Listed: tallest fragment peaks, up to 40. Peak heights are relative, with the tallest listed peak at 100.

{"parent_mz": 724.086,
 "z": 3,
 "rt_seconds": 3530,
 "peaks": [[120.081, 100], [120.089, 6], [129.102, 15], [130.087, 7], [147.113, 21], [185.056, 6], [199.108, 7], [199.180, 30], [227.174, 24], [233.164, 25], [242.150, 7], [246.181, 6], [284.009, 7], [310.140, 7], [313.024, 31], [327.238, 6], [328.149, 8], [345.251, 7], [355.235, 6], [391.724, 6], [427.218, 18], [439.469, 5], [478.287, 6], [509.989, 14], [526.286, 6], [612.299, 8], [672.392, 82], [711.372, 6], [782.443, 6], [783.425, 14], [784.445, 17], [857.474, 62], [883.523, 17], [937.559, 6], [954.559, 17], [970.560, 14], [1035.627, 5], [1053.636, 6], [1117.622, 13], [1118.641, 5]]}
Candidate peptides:
  ILAGLTTGGVAVFIGQPTEVVK (prob. 99%)
Chemical formula: C100H168N24O29; Monoisotopic mass: 2169.2409 Da; Explained intensity: 81%; Bond coverage: 12 of 21; Protein's organism: Homo sapiens; Precursor neutral mass: 2169.236 Da; Order not shown by the fragments: A3-G4, L5-G9, G15-Q16, P17-E19
Peak assignments:
  147.113 y1
  246.181 y2
  345.251 y3
  672.392 y6
  857.474 y8
  970.560 y9
  1117.622 y10
  227.174 b2
  355.235 b4
  784.445 b9
  883.523 b10
  954.559 b11
  1053.636 b12
  129.102 y1-18
  130.087 y1-17
  327.238 y3-18
  782.443 y7-18
  783.425 y7-17
  391.724 y7-18(2+)
  1035.627 b12-18
  199.180 a2
  199.108 internal PT
  242.150 internal LAG
  310.140 internal PTE-18
  328.149 internal PTE
  427.218 internal PTEV
  526.286 internal PTEVV
  120.081 imm. F

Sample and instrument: Species: Homo sapiens. Protease for the digest: trypsin. Peptides were fragmented with HCD.